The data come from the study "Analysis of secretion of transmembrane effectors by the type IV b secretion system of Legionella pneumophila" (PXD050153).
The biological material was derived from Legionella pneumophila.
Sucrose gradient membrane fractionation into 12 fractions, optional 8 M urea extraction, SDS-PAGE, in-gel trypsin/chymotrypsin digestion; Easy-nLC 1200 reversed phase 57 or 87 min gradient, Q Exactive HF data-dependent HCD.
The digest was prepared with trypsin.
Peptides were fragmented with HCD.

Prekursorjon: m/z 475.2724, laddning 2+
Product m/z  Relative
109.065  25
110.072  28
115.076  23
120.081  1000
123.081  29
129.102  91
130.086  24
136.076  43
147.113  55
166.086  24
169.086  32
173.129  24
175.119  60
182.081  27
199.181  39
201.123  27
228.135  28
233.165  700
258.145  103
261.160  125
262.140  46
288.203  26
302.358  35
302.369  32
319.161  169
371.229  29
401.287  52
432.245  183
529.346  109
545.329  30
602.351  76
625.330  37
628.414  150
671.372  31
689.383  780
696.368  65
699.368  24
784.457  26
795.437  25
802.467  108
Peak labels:
ion	m/z
Imm-F	120.081
y(7)	689.383
a(2)	233.165
y(4)	432.245
y(3)	319.161
b(2)	261.160
y(8)	802.467
internal LSG	258.145
y(1)-H2O	129.102
y(6)	602.351
y(1)	147.113
y(2)	262.140
y(7)-H2O	671.372
y(5)	545.329
internal LSGI	371.229
internal LS	201.123
y(8)-H2O	784.457
internal LS-CO	173.129
y(1)-NH3	130.086
Peptide call: FLSGILGDK - 99%
Modified residues: none; Formula: C44H72N10O13; Cleavages seen: 8 of 8; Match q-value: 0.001; Measured neutral mass: 948.530 Da; Order not fixed by the main ion series: none